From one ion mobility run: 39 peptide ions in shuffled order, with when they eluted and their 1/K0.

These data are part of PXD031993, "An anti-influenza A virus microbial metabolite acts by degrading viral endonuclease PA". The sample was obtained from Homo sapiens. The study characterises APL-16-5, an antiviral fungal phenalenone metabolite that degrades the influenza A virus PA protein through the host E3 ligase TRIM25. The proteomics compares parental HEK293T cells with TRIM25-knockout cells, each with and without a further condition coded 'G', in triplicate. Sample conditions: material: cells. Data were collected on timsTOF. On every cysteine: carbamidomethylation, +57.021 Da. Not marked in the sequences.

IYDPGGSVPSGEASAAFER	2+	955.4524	41.5	1.144
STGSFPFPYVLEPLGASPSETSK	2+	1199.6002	82.5	1.282
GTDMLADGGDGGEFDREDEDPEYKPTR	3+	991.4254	33.6	1.042
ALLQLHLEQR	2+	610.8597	41.2	0.973
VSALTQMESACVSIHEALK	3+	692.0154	58.8	0.971
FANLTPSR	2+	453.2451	21.9	0.812
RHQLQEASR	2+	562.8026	4.6	0.884
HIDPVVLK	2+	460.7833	22.5	0.887
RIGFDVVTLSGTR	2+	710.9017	48.4	1.034
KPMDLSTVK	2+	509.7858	14.6	0.858
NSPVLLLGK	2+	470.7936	43.5	0.825
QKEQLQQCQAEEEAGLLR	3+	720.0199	30.6	0.907
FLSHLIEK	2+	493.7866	27.5	0.874
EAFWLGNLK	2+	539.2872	62.1	0.847
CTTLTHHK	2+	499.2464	0.9	0.819
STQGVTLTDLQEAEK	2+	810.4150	39.6	1.074
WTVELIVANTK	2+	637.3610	62.7	0.950
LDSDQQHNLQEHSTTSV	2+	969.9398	14.2	1.122
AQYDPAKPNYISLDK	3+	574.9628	32.3	0.860
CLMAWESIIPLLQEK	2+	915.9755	89.1	1.147
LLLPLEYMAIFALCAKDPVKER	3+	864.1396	89.1	1.062
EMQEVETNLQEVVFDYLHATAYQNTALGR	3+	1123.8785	88.3	1.113
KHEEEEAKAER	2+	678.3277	0.2	0.917
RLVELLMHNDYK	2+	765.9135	37.2	1.067
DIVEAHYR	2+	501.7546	14.5	0.867
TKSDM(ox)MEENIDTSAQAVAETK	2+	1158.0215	30.9	1.285
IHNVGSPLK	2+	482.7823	10.8	0.833
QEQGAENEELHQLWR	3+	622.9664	37.2	0.906
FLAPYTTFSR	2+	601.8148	50.6	0.915
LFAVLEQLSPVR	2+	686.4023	76.6	0.947
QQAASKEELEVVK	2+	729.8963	15.9	1.059
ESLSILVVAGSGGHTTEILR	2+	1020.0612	62.1	1.339
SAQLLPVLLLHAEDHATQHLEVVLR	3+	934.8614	77.1	1.110
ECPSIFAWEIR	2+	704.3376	70.2	0.987
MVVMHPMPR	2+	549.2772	21.9	0.895
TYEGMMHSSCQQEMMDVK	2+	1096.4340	32.1	1.234
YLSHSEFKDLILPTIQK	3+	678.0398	55.1	0.960
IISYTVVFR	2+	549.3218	56.4	0.881
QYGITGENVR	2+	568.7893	19.8	0.917